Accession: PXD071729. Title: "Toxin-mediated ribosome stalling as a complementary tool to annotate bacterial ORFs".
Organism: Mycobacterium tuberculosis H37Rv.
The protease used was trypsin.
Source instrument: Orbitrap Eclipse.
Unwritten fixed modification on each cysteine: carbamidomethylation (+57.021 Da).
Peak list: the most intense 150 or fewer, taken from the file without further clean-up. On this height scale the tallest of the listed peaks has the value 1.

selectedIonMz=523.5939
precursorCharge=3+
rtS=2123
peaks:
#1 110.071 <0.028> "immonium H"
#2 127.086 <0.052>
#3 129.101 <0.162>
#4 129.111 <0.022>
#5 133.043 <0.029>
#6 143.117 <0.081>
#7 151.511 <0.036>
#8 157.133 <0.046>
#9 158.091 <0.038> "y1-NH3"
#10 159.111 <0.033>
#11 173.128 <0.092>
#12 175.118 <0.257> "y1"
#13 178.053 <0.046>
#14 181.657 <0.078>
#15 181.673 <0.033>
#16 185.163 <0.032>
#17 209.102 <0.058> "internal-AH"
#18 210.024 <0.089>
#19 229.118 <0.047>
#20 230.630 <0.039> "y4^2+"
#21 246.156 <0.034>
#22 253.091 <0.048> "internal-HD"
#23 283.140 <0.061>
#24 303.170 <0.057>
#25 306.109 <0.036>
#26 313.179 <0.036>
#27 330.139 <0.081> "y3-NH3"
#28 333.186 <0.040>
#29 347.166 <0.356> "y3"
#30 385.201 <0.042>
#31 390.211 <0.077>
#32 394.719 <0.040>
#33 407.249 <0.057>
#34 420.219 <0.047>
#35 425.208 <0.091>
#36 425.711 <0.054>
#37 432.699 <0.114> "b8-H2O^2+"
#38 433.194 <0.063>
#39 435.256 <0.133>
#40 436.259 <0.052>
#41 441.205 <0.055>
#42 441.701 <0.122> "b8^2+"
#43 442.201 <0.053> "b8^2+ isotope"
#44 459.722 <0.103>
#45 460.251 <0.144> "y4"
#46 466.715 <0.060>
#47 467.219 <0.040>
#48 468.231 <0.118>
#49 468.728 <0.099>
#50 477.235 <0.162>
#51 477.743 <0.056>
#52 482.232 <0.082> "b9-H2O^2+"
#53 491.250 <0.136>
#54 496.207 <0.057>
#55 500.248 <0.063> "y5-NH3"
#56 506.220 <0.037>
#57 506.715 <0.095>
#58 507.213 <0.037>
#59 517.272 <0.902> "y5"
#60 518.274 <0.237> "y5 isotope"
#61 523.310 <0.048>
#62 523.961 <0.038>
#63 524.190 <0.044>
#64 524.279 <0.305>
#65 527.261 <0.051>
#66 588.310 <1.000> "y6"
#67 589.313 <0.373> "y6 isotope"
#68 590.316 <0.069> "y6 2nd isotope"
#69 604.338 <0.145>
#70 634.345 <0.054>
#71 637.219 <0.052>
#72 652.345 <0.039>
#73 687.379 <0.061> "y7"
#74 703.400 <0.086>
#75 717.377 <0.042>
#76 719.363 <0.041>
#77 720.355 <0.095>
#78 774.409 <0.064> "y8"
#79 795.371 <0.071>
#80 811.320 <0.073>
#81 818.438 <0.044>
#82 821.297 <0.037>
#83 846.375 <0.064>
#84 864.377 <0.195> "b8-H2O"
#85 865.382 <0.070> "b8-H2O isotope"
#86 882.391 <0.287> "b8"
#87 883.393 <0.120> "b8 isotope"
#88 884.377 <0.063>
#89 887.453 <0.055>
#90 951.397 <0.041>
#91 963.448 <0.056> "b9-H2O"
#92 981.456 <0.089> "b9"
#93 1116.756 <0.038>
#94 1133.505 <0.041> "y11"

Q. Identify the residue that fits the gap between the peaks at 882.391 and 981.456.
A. The residue matching the gap of 99.065 is valine (V), residue mass 99.068.

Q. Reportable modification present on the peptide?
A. None to report.

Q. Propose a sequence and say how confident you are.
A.
#1 VKAHDEDSVAGIGDR: 98%

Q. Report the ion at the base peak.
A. The m/z 588.310 peak is y6, meaning the last 6 residues (AGIGDR), charge 1+.